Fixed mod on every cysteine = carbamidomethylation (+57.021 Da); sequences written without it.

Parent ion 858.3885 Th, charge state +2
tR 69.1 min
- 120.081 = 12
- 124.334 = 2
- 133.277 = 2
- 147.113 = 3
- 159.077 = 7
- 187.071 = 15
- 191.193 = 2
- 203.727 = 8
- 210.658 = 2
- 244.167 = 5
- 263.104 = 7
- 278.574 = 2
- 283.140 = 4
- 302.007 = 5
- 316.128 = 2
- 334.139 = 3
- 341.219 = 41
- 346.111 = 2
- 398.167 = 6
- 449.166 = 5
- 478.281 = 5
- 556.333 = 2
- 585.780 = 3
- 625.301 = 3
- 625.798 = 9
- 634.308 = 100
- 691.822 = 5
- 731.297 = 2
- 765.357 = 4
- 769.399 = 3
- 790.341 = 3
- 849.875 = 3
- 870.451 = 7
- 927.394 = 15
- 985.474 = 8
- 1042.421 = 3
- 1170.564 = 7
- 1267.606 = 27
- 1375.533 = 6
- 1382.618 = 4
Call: GEFDPGQDTYQHPPK - 0.99
PTMs: none
Chemical formula: C76H106N20O26
Share of listed intensity explained: 87%
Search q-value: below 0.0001
Protein match: Aconitate hydratase, mitochondrial (ACO2, Q99798)
Location: 535-549
Peak assignments:
y_11(2+): 634.308
y_3: 341.219
y_11: 1267.606
b_2: 187.071
Imm-F: 120.081
y_11-NH3(2+): 625.798
y_8: 985.474
int FD: 263.104
y_7: 870.451
a_2: 159.077
y_10: 1170.564
b_12: 1375.533
int DPGQ: 398.167
y_2: 244.167
y_12(2+): 691.822
b_4: 449.166
y_4: 478.281
y_12: 1382.618
int PGQ: 283.140
y_13(2+): 765.357
y_11-H2O(2+): 625.301
b_3: 334.139
y_6: 769.399
parent-NH3(2+): 849.875
y_10(2+): 585.780
y_1: 147.113
b_7: 731.297
b_3-H2O: 316.128

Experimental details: Sample origin: Homo sapiens. Left ventricular myocardial biopsies from patients with aortic valve stenosis, mitral valve regurgitation and healthy donor hearts were profiled by label-free proteomics to find disease- and sex-specific protein changes. Individual samples were measured on an Orbitrap Fusion, and a pooled reference peptide mix from all groups was measured on a Q Exactive HF-X. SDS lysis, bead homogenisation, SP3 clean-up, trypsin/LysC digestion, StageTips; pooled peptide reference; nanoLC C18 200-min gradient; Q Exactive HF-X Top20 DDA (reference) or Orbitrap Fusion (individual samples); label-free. Experimental condition: run type: pooled QC; method: Q Exactive HF-X, label-free data-dependent acquisition, unfractionated. The peptides come from proteins digested with trypsin. Fragmentation by HCD.